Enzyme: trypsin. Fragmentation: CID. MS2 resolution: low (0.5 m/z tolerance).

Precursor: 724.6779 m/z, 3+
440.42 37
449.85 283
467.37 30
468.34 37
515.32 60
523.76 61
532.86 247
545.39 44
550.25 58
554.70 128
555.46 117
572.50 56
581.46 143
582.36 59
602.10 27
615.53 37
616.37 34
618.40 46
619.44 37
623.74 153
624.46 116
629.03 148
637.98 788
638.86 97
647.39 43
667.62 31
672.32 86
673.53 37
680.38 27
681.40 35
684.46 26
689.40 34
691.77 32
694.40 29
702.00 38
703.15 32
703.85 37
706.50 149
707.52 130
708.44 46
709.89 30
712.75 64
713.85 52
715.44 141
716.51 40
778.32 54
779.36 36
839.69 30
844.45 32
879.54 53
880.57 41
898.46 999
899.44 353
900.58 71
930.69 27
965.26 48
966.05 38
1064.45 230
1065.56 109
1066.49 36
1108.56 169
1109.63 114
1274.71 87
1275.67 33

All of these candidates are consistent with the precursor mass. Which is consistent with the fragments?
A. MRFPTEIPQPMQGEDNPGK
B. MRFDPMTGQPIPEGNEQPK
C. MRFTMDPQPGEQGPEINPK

Choice B (MRFDPMTGQPIPEGNEQPK). Matches (b and y ions) = 3 for A, 21 for B and 7 for C.

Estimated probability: 99%
Peak annotations:
| m/z | ion |
|---|---|
| 449.85 | y8++ |
| 532.86 | b9++ |
| 550.25 | b4 |
| 554.70 | y10++ |
| 581.46 | b10++ |
| 629.03 | b11-H2O++ |
| 637.98 | b11++ |
| 672.32 | y6 |
| 778.32 | b6 |
| 898.46 | y8 |
| 899.44 | y8 isotope |
| 1064.45 | b9 |
| 1065.56 | b9 isotope |
| 1108.56 | y10 |
| 1109.63 | y10 isotope |
| 1274.71 | b11 |